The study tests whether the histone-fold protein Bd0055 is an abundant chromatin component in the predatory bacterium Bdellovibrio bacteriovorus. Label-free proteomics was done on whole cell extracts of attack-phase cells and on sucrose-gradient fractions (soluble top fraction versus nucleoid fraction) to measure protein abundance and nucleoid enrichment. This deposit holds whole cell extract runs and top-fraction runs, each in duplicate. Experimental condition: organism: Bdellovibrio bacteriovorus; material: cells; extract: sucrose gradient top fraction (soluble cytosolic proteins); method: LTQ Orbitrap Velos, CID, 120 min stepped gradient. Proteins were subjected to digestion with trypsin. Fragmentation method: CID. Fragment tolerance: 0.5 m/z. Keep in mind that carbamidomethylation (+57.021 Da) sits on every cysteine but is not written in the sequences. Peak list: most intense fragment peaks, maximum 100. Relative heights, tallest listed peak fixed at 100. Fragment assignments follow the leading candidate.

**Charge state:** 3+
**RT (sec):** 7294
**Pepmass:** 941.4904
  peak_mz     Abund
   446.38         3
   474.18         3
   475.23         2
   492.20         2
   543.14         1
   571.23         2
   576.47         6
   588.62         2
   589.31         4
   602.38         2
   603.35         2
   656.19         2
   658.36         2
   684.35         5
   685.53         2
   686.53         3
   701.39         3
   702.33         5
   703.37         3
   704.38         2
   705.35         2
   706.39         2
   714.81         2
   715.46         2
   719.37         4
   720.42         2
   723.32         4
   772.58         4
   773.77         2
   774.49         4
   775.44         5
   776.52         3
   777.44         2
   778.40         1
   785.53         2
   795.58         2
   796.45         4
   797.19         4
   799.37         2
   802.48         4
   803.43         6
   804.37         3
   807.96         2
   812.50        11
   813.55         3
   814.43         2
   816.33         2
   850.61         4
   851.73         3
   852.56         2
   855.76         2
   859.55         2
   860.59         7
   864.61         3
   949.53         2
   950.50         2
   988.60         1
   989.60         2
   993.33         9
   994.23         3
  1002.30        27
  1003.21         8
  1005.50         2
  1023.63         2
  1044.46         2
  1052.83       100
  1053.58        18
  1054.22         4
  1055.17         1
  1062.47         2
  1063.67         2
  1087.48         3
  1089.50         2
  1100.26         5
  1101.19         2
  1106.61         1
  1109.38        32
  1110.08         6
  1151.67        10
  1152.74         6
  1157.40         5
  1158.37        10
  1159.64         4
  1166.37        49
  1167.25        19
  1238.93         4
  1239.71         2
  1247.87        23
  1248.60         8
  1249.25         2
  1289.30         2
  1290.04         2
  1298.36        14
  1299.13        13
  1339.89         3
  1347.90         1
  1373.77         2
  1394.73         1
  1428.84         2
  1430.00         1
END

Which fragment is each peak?
446.38 is y4, 492.20 is b5, 589.31 is b6-NH3, 701.39 is b7-H2O, 715.46 is y6, 719.37 is b7, 720.42 is b7 M+1, 796.45 is y14^2+, 802.48 is b8-H2O, 803.43 is b8-NH3, 804.37 is b8-NH3 M+1, 812.50 is y7, 813.55 is y7 M+1, 860.59 is y15^2+, 949.53 is b9, 993.33 is y18-H2O^2+ or y18-NH3^2+, 1002.30 is y18^2+, 1052.83 is y19^2+, 1109.38 is y20^2+, 1151.67 is y10, 1152.74 is y10 M+1, 1166.37 is y21^2+, 1247.87 is y22^2+, 1298.36 is y23^2+

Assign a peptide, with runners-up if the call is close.
GAVTYNLTEPGQYGGYPLEPLRDALK (prob. 99%)

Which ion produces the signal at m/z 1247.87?
The peak at m/z 1247.87 belongs to y22^2+, i.e. the last 22 residues (YNLTEPGQYGGYPLEPLRDALK), charge 2+.

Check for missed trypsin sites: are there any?
No cut occurred after R22, so the count is 1.